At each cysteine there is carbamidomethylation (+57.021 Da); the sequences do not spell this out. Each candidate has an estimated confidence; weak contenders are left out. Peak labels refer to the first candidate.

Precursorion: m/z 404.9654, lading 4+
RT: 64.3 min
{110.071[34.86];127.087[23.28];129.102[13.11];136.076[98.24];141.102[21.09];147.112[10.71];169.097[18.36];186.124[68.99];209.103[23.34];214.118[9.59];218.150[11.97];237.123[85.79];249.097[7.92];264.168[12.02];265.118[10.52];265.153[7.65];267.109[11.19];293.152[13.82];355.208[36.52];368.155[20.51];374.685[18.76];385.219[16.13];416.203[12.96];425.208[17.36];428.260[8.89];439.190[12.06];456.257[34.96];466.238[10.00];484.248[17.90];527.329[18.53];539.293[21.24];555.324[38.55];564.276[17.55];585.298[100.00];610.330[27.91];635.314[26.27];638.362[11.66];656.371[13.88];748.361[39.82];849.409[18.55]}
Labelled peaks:
147.11: y1 +K
218.15: y2 +A
355.21: y3 +H
484.25: y4 +E
585.30: y5 +T
293.15: y5++
748.36: y6 +Y
374.69: y6++
849.41: y7 +T
425.21: y7++
214.12: b2 +NV
129.10: y1-H2O
466.24: y4-H2O
416.20: y7-H2O++
186.12: a2
209.10: HA internal
237.12: TY-CO internal
249.10: EH-H2O internal
265.12: TY internal
267.11: EH internal
368.16: TEH internal
385.22: IRD internal
439.19: TEHA internal
456.26: IRDA internal
110.07: immonium H
136.08: immonium Y
Possible peptides:
- NVIRDAVTYTEHAK | 0.99
PTMs: none
Calculated mass: 1615.8318 Da
Share of listed intensity explained: 74%
Source protein: Histone H4 (H4C1, P62805)
Protein positions: 65-78
Species: Homo sapiens
Observed mass: 1615.832 Da

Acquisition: The analysed material came from Homo sapiens. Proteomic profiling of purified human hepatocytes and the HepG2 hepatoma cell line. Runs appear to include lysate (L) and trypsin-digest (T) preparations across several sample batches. Sample conditions: method: Q Exactive, LC-MS/MS. Fragmentation = HCD.